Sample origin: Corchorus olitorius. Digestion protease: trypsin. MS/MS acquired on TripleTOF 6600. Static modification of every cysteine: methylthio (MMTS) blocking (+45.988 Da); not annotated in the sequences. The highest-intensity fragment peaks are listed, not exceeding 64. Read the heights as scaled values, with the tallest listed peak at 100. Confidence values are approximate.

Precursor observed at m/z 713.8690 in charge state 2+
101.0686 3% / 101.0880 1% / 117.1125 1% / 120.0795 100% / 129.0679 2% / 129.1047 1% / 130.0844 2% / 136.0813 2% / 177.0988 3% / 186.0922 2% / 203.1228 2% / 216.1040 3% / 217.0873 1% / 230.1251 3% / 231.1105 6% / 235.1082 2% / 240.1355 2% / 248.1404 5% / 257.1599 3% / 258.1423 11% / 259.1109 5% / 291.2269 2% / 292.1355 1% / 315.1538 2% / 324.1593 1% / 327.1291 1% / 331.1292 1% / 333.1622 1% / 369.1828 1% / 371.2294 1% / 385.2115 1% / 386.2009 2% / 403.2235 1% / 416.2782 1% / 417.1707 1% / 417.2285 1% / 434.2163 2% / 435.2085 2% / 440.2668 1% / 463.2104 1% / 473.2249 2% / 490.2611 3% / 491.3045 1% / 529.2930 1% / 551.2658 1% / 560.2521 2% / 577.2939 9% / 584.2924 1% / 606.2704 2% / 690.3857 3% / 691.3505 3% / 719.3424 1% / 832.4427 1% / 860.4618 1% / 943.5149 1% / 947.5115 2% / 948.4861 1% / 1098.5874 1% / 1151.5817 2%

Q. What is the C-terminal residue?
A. It is lysine (K).

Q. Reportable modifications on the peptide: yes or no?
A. Modifications to report: none.

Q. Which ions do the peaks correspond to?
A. 403.22 = y3, 490.26 = y4, 577.29 = y5, 690.39 = y6, 860.46 = y8, 947.51 = y9, 1151.58 = y11, 333.16 = b3, 129.10 = y1-H2O, 130.08 = y1-NH3, 257.16 = y2-H2O, 258.14 = y2-NH3, 386.20 = y3-NH3, 473.22 = y4-NH3, 560.25 = y5-NH3, 259.11 = b2-NH3, 315.15 = b3-H2O, 463.21 = b4-NH3, 606.27 = b6-H2O, 719.34 = b7-H2O, 832.44 = b8-H2O, 101.07 = a1, 248.14 = a2, 235.11 = int FS, 371.23 = int SGLL, 120.08 = imm(F)

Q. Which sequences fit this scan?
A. QFGFSGLLSSQQK (firm)

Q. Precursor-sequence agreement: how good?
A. The calculated value is m/z 713.8699, and the resulting error is -1.2 ppm.